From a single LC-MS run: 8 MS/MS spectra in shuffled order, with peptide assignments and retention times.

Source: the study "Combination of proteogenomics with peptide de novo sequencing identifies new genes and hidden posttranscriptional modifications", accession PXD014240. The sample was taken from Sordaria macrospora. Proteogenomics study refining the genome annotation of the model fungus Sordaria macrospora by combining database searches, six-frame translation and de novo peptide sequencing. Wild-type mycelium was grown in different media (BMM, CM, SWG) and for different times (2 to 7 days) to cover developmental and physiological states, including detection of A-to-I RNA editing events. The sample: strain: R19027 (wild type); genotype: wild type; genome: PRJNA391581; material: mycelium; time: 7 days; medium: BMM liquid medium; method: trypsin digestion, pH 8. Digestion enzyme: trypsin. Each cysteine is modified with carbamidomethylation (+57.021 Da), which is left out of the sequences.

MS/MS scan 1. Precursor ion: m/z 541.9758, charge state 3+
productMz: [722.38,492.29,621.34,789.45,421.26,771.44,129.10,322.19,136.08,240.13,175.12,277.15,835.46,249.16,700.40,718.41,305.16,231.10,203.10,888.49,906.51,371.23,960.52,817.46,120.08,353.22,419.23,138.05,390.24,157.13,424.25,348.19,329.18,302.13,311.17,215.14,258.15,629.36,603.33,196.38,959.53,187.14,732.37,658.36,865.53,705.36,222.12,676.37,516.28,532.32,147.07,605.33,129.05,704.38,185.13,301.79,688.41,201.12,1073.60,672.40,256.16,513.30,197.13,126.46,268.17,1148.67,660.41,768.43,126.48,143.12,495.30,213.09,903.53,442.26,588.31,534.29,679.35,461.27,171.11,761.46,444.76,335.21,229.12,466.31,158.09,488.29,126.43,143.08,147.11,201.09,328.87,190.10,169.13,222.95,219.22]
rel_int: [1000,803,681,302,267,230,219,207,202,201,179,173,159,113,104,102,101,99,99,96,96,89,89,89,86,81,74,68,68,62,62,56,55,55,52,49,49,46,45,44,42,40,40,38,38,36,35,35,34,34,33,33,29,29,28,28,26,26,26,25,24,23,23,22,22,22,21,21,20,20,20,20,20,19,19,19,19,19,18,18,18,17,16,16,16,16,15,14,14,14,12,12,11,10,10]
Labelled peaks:
| m/z | ion |
|---|---|
| 722.38 | y6 |
| 492.29 | y4 |
| 621.34 | y5 |
| 789.45 | b7 |
| 421.26 | y3 |
| 771.44 | b7-H2O |
| 322.19 | y2 |
| 136.08 | imm. Y |
| 240.13 | b2-H2O |
| 175.12 | y1 |
| 277.15 | internal IY |
| 835.46 | y7 |
| 249.16 | internal IY-CO |
| 700.40 | b6-H2O |
| 718.41 | b6 |
| 305.16 | y2-NH3 |
| 231.10 | internal TE |
| 203.10 | internal TE-CO |
| 888.49 | y8-H2O |
| 906.51 | y8 |
| 371.23 | b3 |
| 960.52 | y9-NH3 |
| 817.46 | y7-H2O |
| 120.08 | imm. F |
| 353.22 | b3-H2O |
| 419.23 | internal YLAA |
| 390.24 | internal IYL |
| 157.13 | internal LA-CO |
| 348.19 | internal YLA |
| 302.13 | internal TEA |
| 311.17 | y5^2 |
| 215.14 | internal LT |
| 258.15 | b2 |
| 629.36 | b5-H2O |
| 603.33 | y5-H2O |
| 959.53 | y9-H2O |
| 187.14 | internal LT-CO |
| 705.36 | y6-NH3 |
| 516.28 | b4-H2O |
| 704.38 | y6-H2O |
| 185.13 | internal LA |
| 1073.60 | y10-NH3 |
| 256.16 | internal LAA |
| 197.13 | internal LT-H2O |
| 143.12 | internal AV-CO |
| 213.09 | internal TE-H2O |
| 534.29 | b4 |
| 461.27 | internal IYLA |
| 171.11 | internal AV |
| 761.46 | a7 |
| 158.09 | y1-NH3 |
| 143.08 | internal AA |
| 201.09 | internal EA |
Suggested sequence: EKIYLAALTEAVFR
Confidence in the match: 99%
Not ruled out: nothing close
Retention time: 75.8 min

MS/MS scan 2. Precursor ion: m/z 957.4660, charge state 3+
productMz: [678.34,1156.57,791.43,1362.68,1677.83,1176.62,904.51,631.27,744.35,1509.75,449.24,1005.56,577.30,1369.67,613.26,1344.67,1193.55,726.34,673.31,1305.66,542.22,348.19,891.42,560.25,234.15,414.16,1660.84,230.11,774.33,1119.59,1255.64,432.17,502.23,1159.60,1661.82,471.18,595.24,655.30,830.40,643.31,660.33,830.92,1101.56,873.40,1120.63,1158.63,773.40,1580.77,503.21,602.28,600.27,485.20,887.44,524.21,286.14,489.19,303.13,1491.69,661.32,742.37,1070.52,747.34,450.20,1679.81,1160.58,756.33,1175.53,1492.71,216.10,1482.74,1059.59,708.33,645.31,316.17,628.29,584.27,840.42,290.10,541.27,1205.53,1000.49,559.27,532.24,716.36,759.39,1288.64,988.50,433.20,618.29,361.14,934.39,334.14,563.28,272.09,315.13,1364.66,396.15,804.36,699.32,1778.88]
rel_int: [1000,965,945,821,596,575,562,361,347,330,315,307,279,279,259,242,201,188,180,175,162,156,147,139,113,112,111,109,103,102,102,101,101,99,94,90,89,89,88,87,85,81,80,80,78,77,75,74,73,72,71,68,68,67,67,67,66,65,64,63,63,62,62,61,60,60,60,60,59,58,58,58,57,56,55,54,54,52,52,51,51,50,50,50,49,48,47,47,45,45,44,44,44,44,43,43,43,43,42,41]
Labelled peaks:
| m/z | ion |
|---|---|
| 678.34 | y6 |
| 791.43 | y7 |
| 1362.68 | y13 |
| 1677.83 | y16 |
| 1176.62 | y11 |
| 904.51 | y8 |
| 631.27 | b8 |
| 744.35 | b9 |
| 1509.75 | y14 |
| 449.24 | y4 |
| 1005.56 | y9 |
| 577.30 | y5 |
| 613.26 | b8-H2O |
| 1344.67 | y13-H2O |
| 1193.55 | b13 |
| 726.34 | b9-H2O |
| 1305.66 | y12 |
| 542.22 | b7-H2O |
| 348.19 | y3 |
| 891.42 | b10 |
| 234.15 | y2 |
| 414.16 | b5-H2O |
| 1660.84 | y16-NH3 |
| 230.11 | b3 |
| 1119.59 | y10 |
| 432.17 | b5 |
| 502.23 | internal PAFGE |
| 1159.60 | y11-NH3 |
| 660.33 | y6-H2O |
| 830.92 | y16-NH3^2 |
| 873.40 | b10-H2O |
| 1158.63 | y11-H2O |
| 773.40 | y7-H2O |
| 1580.77 | y15 |
| 503.21 | b6 |
| 485.20 | b6-H2O |
| 303.13 | internal SNT |
| 1491.69 | b16-NH3 |
| 661.32 | y6-NH3 |
| 450.20 | internal FSNT |
| 1175.53 | b13-H2O |
| 1492.71 | y14-NH3 |
| 216.10 | internal NT |
| 316.17 | internal PAF |
| 290.10 | internal SSD |
| 716.36 | a9 |
| 1288.64 | y12-NH3 |
| 361.14 | internal ASSD |
| 334.14 | internal FGE |
| 272.09 | internal SSD-H2O |
| 315.13 | internal DAGA |
| 1364.66 | y27^2 |
| 1778.88 | y17 |
Suggested sequence: AASSDAGAIFSNTPAFGEGNTLLTQTNSK
Confidence in the match: 99%
Not ruled out: nothing close
Probable second peptide in the scan: GVEFINVPQTYYDTIR, 2+, precursor 957.98. Ions: b3 286.14, y6 830.40, y9 1156.57, y10 1255.64, y11 1369.67
Retention time: 74.4 min

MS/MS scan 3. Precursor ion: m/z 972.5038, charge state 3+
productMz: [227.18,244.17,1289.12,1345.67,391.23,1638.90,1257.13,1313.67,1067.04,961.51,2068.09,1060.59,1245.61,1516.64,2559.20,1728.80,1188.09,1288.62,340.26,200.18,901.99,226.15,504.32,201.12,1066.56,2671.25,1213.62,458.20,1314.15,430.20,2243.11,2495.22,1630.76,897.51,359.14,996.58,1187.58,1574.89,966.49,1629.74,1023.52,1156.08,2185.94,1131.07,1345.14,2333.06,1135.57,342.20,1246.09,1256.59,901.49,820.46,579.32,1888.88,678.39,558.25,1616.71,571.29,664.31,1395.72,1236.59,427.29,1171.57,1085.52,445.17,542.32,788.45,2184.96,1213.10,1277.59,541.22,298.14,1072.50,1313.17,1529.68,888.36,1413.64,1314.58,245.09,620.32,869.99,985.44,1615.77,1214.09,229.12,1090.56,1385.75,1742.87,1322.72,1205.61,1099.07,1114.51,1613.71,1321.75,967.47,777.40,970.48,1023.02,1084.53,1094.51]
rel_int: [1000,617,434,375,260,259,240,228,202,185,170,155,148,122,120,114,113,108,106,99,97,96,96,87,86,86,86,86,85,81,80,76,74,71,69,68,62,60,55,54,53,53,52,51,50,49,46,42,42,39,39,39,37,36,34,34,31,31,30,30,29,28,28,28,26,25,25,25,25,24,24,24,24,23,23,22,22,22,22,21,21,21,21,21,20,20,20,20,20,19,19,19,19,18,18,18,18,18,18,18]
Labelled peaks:
| m/z | ion |
|---|---|
| 227.18 | b2 |
| 244.17 | y2 |
| 391.23 | y3 |
| 1638.90 | y14 |
| 961.51 | y8 |
| 2068.09 | y18-CH4SO |
| 1060.59 | y9 |
| 2559.20 | y22-NH3 |
| 1188.09 | y20^2 isotope |
| 1288.62 | y22^2 |
| 340.26 | b3 |
| 226.15 | y2-H2O |
| 504.32 | y4 |
| 201.12 | internal LS |
| 1066.56 | y18^2 |
| 458.20 | internal VPM[Oxidation]N |
| 2243.11 | y19-NH3 |
| 359.14 | internal PM[Oxidation]N |
| 1187.58 | y20^2 |
| 966.49 | parent-H2O^3 |
| 901.49 | y15^2 |
| 579.32 | internal PRPID |
| 678.39 | internal PRPIDV |
| 1236.59 | y21-NH3^2 |
| 427.29 | b4 |
| 445.17 | internal SDNQ |
| 542.32 | b5 |
| 1277.59 | b11 |
| 245.09 | internal PM[Oxidation] |
| 229.12 | internal ID |
| 1385.75 | y12 |
| 1321.75 | y12-CH4SO |
| 967.47 | b9-H2O |
| 1023.02 | y17^2 |
Suggested sequence: LILSDNQSNEYPRPIDVPM[Oxidation]NVLFPK
Confidence in the match: 99%
Not ruled out: nothing close
Retention time: 76.0 min

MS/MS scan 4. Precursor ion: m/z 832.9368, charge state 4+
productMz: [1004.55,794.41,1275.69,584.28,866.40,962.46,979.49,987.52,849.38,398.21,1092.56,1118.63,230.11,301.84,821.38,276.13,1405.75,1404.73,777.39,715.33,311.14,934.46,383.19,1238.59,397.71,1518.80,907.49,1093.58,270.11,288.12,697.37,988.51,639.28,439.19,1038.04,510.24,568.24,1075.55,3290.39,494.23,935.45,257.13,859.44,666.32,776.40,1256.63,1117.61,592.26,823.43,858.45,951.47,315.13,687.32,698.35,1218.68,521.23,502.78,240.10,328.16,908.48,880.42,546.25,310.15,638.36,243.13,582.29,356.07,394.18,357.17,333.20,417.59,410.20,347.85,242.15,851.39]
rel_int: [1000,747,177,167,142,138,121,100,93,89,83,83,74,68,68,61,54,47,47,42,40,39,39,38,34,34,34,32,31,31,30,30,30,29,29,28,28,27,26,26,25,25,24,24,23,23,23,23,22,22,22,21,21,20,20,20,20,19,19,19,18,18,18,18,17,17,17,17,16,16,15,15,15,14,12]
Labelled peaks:
| m/z | ion |
|---|---|
| 1004.55 | y9 |
| 794.41 | y7 |
| 1275.69 | y12 |
| 584.28 | y5 |
| 866.40 | b8 |
| 962.46 | b9-NH3 |
| 979.49 | b9 |
| 987.52 | y9-NH3 |
| 849.38 | b8-NH3 |
| 398.21 | y3 |
| 1092.56 | b10 |
| 230.11 | internal TQ |
| 276.13 | b3 |
| 1404.73 | y13 |
| 777.39 | y7-NH3 |
| 311.14 | internal FY |
| 1238.59 | b11-NH3 |
| 397.71 | y7^2 |
| 1518.80 | y27-NH3^2 |
| 907.49 | y8 |
| 270.11 | internal EGT-H2O |
| 288.12 | internal EGT |
| 697.37 | y6 |
| 639.28 | b6 |
| 439.19 | b4 |
| 510.24 | b5 |
| 1075.55 | b10-NH3 |
| 257.13 | internal QQ |
| 776.40 | y7-H2O |
| 823.43 | y15^2 |
| 315.13 | internal AEN |
| 1218.68 | y11 |
| 521.23 | internal YTQQ |
| 502.78 | y9^2 |
| 328.16 | internal QQA |
| 638.36 | y12^2 |
| 243.13 | internal LE |
| 357.17 | internal ENL |
| 242.15 | internal QL |
Suggested sequence: AGFYAENLLLYTQQAQLEGTLPLPIGENHK
Confidence in the match: 99%
Not ruled out: nothing close
Retention time: 98.2 min

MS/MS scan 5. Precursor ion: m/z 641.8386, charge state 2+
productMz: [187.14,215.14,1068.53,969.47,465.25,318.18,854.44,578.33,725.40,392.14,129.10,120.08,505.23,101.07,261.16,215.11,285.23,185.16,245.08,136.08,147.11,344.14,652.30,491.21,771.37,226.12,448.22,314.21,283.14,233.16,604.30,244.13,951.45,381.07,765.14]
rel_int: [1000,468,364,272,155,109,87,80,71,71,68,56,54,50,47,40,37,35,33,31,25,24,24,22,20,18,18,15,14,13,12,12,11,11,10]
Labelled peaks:
| m/z | ion |
|---|---|
| 187.14 | a2 |
| 215.14 | b2 |
| 1068.53 | y9 |
| 969.47 | y8 |
| 465.25 | y4 |
| 318.18 | y3 |
| 854.44 | y7 |
| 578.33 | y5 |
| 725.40 | y6 |
| 392.14 | internal DEF |
| 129.10 | y1-H2O |
| 120.08 | imm. F |
| 505.23 | internal DEFL |
| 261.16 | y2 |
| 245.08 | internal DE |
| 147.11 | y1 |
| 344.14 | internal VDE |
| 491.21 | internal VDEF |
| 448.22 | y4-NH3 |
| 314.21 | b3 |
| 244.13 | y2-NH3 |
Suggested sequence: TLVDEFLFGNK
Confidence in the match: 99%
Not ruled out: nothing close
Retention time: 77.8 min

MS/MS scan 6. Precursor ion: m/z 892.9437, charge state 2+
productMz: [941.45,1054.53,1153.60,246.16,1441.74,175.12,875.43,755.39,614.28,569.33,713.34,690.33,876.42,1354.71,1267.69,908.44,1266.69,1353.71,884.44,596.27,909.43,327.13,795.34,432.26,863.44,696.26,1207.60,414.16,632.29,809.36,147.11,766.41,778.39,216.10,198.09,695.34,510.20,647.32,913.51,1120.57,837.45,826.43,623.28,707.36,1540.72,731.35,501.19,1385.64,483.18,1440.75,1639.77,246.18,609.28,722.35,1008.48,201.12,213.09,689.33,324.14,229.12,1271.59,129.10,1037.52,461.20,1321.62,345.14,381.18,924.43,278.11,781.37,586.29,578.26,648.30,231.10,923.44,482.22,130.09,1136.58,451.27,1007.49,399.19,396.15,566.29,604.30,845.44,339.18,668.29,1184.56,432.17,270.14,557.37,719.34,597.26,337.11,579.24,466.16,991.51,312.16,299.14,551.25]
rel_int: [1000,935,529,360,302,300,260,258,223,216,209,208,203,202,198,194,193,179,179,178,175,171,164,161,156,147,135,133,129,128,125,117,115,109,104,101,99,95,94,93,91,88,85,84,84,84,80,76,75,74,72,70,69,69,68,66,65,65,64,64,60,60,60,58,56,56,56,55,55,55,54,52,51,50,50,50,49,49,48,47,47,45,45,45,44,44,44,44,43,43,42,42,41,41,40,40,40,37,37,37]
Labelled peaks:
| m/z | ion |
|---|---|
| 941.45 | y8 |
| 1054.53 | y9 |
| 1153.60 | y10 |
| 755.39 | y6 |
| 614.28 | b7-H2O |
| 569.33 | y4 |
| 713.34 | b8-H2O |
| 1354.71 | y12 isotope |
| 1267.69 | y11 isotope |
| 1266.69 | y11 |
| 1353.71 | y12 |
| 884.44 | y7 |
| 327.13 | b4-H2O |
| 432.26 | y3 |
| 414.16 | b5-H2O |
| 632.29 | b7 |
| 147.11 | y1 |
| 216.10 | b3 |
| 198.09 | b3-H2O |
| 826.43 | b9-H2O |
| 731.35 | b8 |
| 501.19 | b6-H2O |
| 1440.75 | y13 |
| 246.18 | y2 |
| 201.12 | internal SL |
| 213.09 | internal TE-H2O |
| 324.14 | internal HW |
| 129.10 | y1-H2O |
| 1037.52 | y9-NH3 |
| 345.14 | b4 |
| 924.43 | y8-NH3 |
| 231.10 | internal TE |
| 923.44 | y8-H2O |
| 130.09 | y1-NH3 |
| 1136.58 | y10-NH3 |
| 604.30 | a7 |
| 432.17 | b5 |
Suggested sequence: GGTESSLVLGEGEHWVK
Confidence in the match: 99%
Not ruled out: nothing close
Probable second peptide in the scan: VETANSEM[Oxidation]AASLDYLR, 2+, precursor 893.42. Ions: y1 175.12, b2 229.12, y3 451.27, y4 566.29, y6 766.41, y7 837.45, y10 1184.56, y11 1271.59, y12 1385.64
Retention time: 46.3 min

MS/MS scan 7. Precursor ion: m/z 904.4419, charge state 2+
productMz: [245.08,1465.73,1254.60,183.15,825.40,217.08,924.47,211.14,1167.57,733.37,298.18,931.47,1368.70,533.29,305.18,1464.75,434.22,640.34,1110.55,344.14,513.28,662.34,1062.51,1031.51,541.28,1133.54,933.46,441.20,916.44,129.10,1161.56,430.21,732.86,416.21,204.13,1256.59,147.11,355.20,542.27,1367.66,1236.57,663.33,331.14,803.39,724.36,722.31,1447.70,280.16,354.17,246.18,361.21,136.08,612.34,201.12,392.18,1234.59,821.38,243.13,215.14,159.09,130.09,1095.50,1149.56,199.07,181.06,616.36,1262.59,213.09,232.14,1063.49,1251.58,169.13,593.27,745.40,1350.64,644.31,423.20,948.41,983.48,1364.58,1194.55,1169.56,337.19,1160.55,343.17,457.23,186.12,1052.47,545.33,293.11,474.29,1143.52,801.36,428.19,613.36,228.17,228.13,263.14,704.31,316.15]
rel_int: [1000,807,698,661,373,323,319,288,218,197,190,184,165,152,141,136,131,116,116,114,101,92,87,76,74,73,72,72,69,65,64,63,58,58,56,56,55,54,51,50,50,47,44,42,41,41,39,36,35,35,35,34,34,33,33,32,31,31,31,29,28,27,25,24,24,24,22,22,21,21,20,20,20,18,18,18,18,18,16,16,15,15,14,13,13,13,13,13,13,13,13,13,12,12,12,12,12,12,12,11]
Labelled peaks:
| m/z | ion |
|---|---|
| 245.08 | b2 |
| 1254.60 | y11 |
| 183.15 | internal PI-CO |
| 825.40 | y7 |
| 217.08 | a2 |
| 924.47 | y8 |
| 211.14 | internal PI |
| 1167.57 | y10 |
| 298.18 | internal PIS |
| 533.29 | y5 |
| 305.18 | y3 |
| 1464.75 | y13 |
| 434.22 | y4 |
| 640.34 | internal PISGWV |
| 1110.55 | y9 |
| 344.14 | b3 |
| 662.34 | y6 |
| 541.28 | internal PISGW |
| 441.20 | b4 |
| 129.10 | y1-H2O |
| 430.21 | internal SGWV |
| 732.86 | y13^2 |
| 416.21 | y4-H2O |
| 204.13 | y2 |
| 147.11 | y1 |
| 331.14 | internal SGW |
| 724.36 | y13-NH3^2 |
| 1447.70 | y13-NH3 |
| 280.16 | internal PIS-H2O |
| 136.08 | imm. Y |
| 201.12 | internal IS |
| 392.18 | internal VYE |
| 159.09 | imm. W |
| 130.09 | y1-NH3 |
| 1149.56 | y10-H2O |
| 1350.64 | y12-NH3 |
| 983.48 | b9 |
| 343.17 | internal GWV |
| 186.12 | y2-H2O |
| 293.11 | internal YE |
| 263.14 | internal VY |
| 316.15 | a3 |
Suggested sequence: DEVPISGWVYEVETGK
Confidence in the match: 99%
Not ruled out: nothing close
Retention time: 82.8 min

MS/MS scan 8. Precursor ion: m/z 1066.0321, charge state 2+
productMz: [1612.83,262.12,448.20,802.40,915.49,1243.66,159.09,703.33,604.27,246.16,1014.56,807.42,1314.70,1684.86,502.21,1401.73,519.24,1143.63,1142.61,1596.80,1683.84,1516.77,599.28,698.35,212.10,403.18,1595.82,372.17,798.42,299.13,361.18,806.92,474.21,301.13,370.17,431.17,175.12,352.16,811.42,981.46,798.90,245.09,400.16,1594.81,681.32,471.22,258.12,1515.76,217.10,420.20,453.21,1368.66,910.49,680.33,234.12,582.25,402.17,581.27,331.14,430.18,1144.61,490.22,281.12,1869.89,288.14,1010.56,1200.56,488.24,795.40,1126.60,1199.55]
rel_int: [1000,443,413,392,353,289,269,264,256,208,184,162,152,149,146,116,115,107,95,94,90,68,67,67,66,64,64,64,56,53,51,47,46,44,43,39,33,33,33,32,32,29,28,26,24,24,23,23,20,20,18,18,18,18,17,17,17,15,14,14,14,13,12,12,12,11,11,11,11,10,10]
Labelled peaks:
| m/z | ion |
|---|---|
| 1612.83 | y15 |
| 262.12 | b2 |
| 448.20 | b3 |
| 802.40 | y7 |
| 915.49 | y8 |
| 1243.66 | y11 |
| 159.09 | imm. W |
| 703.33 | y6 |
| 604.27 | y5 |
| 246.16 | y2 |
| 1014.56 | y9 |
| 1314.70 | y12 |
| 502.21 | b4-NH3 |
| 1401.73 | y13 |
| 519.24 | b4 |
| 1142.61 | y10 |
| 599.28 | internal PNSATQ |
| 212.10 | internal PN |
| 372.17 | internal NWA |
| 299.13 | internal PNS |
| 361.18 | y3 |
| 806.92 | y15^2 |
| 301.13 | internal NW |
| 370.17 | internal APNS |
| 431.17 | b3-NH3 |
| 175.12 | y1 |
| 245.09 | b2-NH3 |
| 1594.81 | y15-H2O |
| 471.22 | internal PNSAT |
| 258.12 | internal WA |
| 420.20 | a3 |
| 234.12 | a2 |
| 430.18 | b3-H2O |
| 490.22 | y4 |
| 281.12 | internal PNS-H2O |
| 1199.55 | b11-NH3 |
Suggested sequence: FNWAPNSATQVIVVNEDAR
Confidence in the match: 99%
Not ruled out: nothing close
Retention time: 69.2 min